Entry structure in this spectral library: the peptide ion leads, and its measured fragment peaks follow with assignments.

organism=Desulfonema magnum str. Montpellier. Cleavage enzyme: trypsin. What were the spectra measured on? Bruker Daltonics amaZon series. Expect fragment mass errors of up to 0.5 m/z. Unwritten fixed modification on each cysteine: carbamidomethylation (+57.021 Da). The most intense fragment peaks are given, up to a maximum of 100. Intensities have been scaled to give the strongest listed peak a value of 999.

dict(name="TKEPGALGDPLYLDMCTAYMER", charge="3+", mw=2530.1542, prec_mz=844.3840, peaks=[
    (174.6, 86),
    (304.2, 106, "y2"),
    (359.3, 143, "b3"),
    (391.2, 138),
    (402.2, 84),
    (435.3, 256, "y3"),
    (465.8, 102, "y7^2"),
    (506.2, 84),
    (511.3, 80),
    (579.0, 143),
    (584.1, 146),
    (598.4, 675, "y4"),
    (645.4, 210, "y10^2"),
    (658.3, 131),
    (669.3, 160, "y5"),
    (678.7, 228, "b13^2"),
    (697.4, 173, "b7"),
    (699.5, 74),
    (706.8, 127),
    (735.7, 594, "b14^2"),
    (745.2, 87),
    (748.8, 115),
    (752.4, 271, "y6-H2O"),
    (770.5, 203, "y6"),
    (783.3, 93, "y12^2"),
    (785.7, 91),
    (793.0, 138),
    (798.6, 291),
    (801.2, 448, "b15^2"),
    (808.1, 470),
    (810.4, 110),
    (813.2, 213),
    (822.3, 257),
    (826.1, 196),
    (829.4, 186),
    (832.4, 819),
    (837.8, 146),
    (838.8, 999, "prec-H2O^3"),
    (840.2, 92),
    (852.1, 154),
    (852.4, 109, "b9-NH3"),
    (862.4, 181),
    (866.2, 352),
    (869.5, 530, "b9"),
    (875.6, 116),
    (879.2, 103),
    (885.2, 82),
    (891.5, 321),
    (899.5, 452),
    (910.4, 129),
    (918.5, 244),
    (923.5, 234),
    (932.3, 718, "b17^2"),
    (946.8, 253),
    (951.5, 169),
    (958.2, 285),
    (966.4, 208),
    (967.6, 907, "b18^2"),
    (972.4, 375),
    (975.0, 114),
    (981.4, 129),
    (988.0, 125),
    (990.8, 157),
    (1010.6, 101),
    (1019.0, 80),
    (1030.2, 87),
    (1033.0, 83),
    (1043.6, 224),
    (1049.1, 120, "b19^2"),
    (1050.1, 176),
    (1069.6, 81),
    (1087.7, 195),
    (1101.6, 93),
    (1121.6, 113),
    (1122.2, 114),
    (1141.6, 101),
    (1145.6, 115),
    (1147.0, 91),
    (1176.7, 124),
    (1177.8, 83),
    (1425.0, 103),
    (1523.8, 79),
    (1615.9, 340),
    (1669.9, 626),
    (1760.3, 388),
    (1858.8, 957),
    (1878.5, 84),
    (1965.4, 182),
    (1994.2, 122),
    (2122.0, 193),
    (2227.9, 354),
    (2357.0, 593, "b21")
])
ID confidence: 99%

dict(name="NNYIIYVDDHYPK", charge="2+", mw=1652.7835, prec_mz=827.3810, peaks=[
    (229.1, 53, "b2"),
    (244.1, 56, "y2"),
    (288.2, 43),
    (331.2, 50),
    (357.1, 70),
    (375.4, 40),
    (392.1, 377, "b3"),
    (407.3, 72, "y3"),
    (416.1, 47),
    (460.4, 36),
    (470.3, 44),
    (484.0, 30),
    (488.2, 57, "b4-NH3"),
    (504.0, 34),
    (505.2, 115, "b4"),
    (544.3, 158, "y4"),
    (556.4, 35),
    (574.2, 43),
    (618.4, 95, "b5"),
    (624.0, 108),
    (645.4, 39),
    (659.4, 173, "y5"),
    (690.2, 36),
    (698.1, 55),
    (702.6, 34),
    (720.8, 40),
    (744.4, 43),
    (747.4, 48),
    (750.2, 54),
    (774.5, 154, "y6"),
    (778.2, 62),
    (791.8, 36),
    (809.9, 64),
    (820.5, 38),
    (821.0, 56),
    (847.5, 35),
    (850.2, 52),
    (857.4, 47),
    (863.3, 84, "b7-NH3"),
    (873.4, 244, "y7"),
    (883.1, 52),
    (892.4, 56),
    (929.4, 36),
    (1009.0, 37),
    (1019.6, 32),
    (1028.6, 31),
    (1036.7, 224, "y8"),
    (1037.6, 124, "y8+i"),
    (1064.6, 45),
    (1065.4, 51),
    (1070.0, 52),
    (1084.6, 31),
    (1110.6, 51, "b9"),
    (1137.6, 32),
    (1149.8, 130),
    (1150.7, 152),
    (1151.7, 90),
    (1168.0, 47),
    (1262.9, 49),
    (1305.4, 31),
    (1410.7, 161, "b11"),
    (1423.4, 35),
    (1425.6, 194, "y11"),
    (1563.8, 31),
    (1587.8, 45),
    (1635.9, 999),
    (1653.8, 890),
    (1759.9, 39)
])
ID confidence: 99%

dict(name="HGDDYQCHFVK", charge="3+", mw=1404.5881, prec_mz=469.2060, peaks=[
    (172.9, 72),
    (185.2, 56),
    (201.0, 124),
    (201.9, 68),
    (219.0, 56),
    (246.2, 56, "y2"),
    (257.0, 97),
    (291.6, 85),
    (310.1, 258, "b3"),
    (311.4, 80),
    (338.6, 56),
    (345.8, 91, "y5^2"),
    (355.0, 75),
    (359.7, 70),
    (360.3, 70),
    (393.2, 110, "y3"),
    (401.3, 96),
    (425.2, 504, "b4"),
    (439.0, 102, "b7^2"),
    (450.6, 341),
    (459.3, 671),
    (461.2, 145),
    (463.6, 783),
    (465.0, 107),
    (491.3, 999, "y7^2"),
    (497.4, 121),
    (498.2, 72),
    (507.8, 60),
    (540.8, 55),
    (548.2, 127),
    (548.8, 121, "y8^2"),
    (549.6, 149),
    (563.4, 122),
    (566.6, 94),
    (567.8, 146),
    (580.8, 452, "b9^2"),
    (588.2, 139, "b5"),
    (589.2, 92),
    (605.0, 64),
    (605.6, 81),
    (616.6, 107),
    (623.4, 68),
    (626.8, 76),
    (630.2, 678, "b10^2"),
    (631.8, 75),
    (635.4, 267),
    (639.3, 72),
    (676.4, 56),
    (690.5, 100),
    (735.4, 407),
    (818.2, 90),
    (883.4, 156),
    (909.4, 75),
    (1059.7, 70),
    (1346.6, 68)
])
ID confidence: 99%